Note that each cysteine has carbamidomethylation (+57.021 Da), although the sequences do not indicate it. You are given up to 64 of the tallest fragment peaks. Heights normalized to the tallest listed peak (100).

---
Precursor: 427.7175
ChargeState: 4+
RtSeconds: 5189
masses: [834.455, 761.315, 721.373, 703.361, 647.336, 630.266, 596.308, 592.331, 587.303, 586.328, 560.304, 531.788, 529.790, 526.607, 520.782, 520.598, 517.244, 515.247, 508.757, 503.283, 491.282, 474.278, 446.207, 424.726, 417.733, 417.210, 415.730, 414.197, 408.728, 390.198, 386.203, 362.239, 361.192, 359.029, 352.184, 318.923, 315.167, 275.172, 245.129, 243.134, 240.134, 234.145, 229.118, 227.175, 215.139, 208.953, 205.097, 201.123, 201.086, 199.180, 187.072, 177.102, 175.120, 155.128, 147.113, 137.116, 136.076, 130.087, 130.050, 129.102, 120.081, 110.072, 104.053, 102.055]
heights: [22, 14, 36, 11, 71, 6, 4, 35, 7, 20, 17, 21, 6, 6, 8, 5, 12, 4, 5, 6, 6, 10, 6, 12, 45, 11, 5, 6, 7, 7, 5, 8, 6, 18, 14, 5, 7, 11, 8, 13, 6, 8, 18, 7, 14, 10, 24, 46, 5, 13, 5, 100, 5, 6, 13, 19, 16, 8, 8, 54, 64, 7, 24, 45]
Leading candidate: MKGEAEDILETEKSK
Match probability: 99%
Molecular formula: C71H122N18O28S; Theoretical neutral mass: 1706.8397 Da; Precursor mass error: +0.7 ppm; Intensity explained: 41%; Source protein: Plasminogen receptor (KT) (PLGRKT, Q9HBL7); Location: 106-120; Taxon: Homo sapiens; Neutral mass: 1706.841 Da
Fragment assignments: immonium E (102.06), immonium M (104.05), y1-H2O (129.10), y1-NH3 (130.09), y1 (147.11), y2 (234.15), internal KGE (315.17), y6-H2O++ (352.18), y6++ (361.19), y3 (362.24), internal KGEA (386.20), y7-H2O++ (408.73), y7++ (417.73), b4 (446.21), y8++ (474.28), y4 (491.28), b5 (517.24), y9++ (531.79), y10-H2O++ (587.30), y5 (592.33), y10++ (596.31), y6-H2O (703.36), y6 (721.37), b7 (761.32), y7 (834.46)

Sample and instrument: In terms of species, the sample is from Homo sapiens. Sample details: material: breast tumour tissue (FFPE) spiked with super-SILAC mix. Proteins were digested with trypsin. Peptide fragmentation: HCD.